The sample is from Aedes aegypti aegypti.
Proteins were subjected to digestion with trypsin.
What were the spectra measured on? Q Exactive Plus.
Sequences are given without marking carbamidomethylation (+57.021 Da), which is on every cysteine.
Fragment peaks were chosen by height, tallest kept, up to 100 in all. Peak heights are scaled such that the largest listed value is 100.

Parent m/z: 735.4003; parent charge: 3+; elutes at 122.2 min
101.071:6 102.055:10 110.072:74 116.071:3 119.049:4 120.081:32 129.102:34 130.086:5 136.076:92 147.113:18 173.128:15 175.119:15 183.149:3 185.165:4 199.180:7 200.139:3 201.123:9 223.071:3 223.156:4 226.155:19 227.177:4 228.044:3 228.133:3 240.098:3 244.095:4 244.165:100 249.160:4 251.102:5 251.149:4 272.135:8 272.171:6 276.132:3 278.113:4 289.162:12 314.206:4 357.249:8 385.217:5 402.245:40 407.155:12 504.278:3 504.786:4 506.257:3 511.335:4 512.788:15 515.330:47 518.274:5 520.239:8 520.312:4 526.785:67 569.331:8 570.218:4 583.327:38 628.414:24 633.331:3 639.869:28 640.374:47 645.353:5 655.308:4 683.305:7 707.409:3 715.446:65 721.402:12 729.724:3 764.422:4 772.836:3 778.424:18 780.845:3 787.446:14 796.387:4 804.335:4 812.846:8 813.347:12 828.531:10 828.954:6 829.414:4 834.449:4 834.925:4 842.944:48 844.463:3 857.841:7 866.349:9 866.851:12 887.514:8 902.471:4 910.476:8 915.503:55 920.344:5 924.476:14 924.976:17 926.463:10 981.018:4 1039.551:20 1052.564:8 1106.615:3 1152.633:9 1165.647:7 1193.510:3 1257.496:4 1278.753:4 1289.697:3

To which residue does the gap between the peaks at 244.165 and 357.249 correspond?
The residue matching the gap of 113.084 is leucine or isoleucine (L/I), residue mass 113.084.

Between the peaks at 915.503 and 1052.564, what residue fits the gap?
Observed 137.061, residue mass 137.059, matched to histidine (H).

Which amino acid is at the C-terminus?
Lysine [K].

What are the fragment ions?
Q immonium 101.071 | E immonium 102.055 | H immonium 110.072 | F immonium 120.081 | y1-H2O 129.102 | y1-NH3 130.086 | Y immonium 136.076 | y1 147.113 | II-CO internal 199.180 | HI-CO internal 223.156 | y2-H2O 226.155 | II internal 227.177 | NE internal 244.095 | y2 244.165 | HI internal 251.149 | FQ internal 276.132 | YN internal 278.113 | y3 357.249 | b7-H2O^2 385.217 | YNE internal 407.155 | IIYN internal 504.278 | b5 511.335 | b9-NH3^2 518.274 | IYNE internal 520.239 | y4 520.312 | b9^2 526.785 | YNEY internal 570.218 | b10^2 583.327 | b11^2 639.869 | b6 640.374 | y10^2 645.353 | b12^2 721.402 | p-NH3^3 729.724 | b13^2 778.424 | b7 787.446 | b14^2 842.944 | a8 887.514 | b8 915.503 | b15^2 924.476 | b15^2 13C 924.976 | y7 926.463 | b16^2 981.018 | y8 1039.551 | b9 1052.564 | y9 1152.633 | b10 1165.647 | y10 1289.697

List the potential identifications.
{"RIVAAEFQHIIYNEYLPK": "confident"}

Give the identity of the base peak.
The peak at m/z 244.165 belongs to y2, i.e. the last 2 residues (PK), charge 1+.

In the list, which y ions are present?
y1, y2, y3, y4, y7, y8, y9 and y10.

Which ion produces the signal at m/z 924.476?
m/z 924.476: b15^2, the first 15 residues (RIVAAEFQHIIYNEY), charge 2+.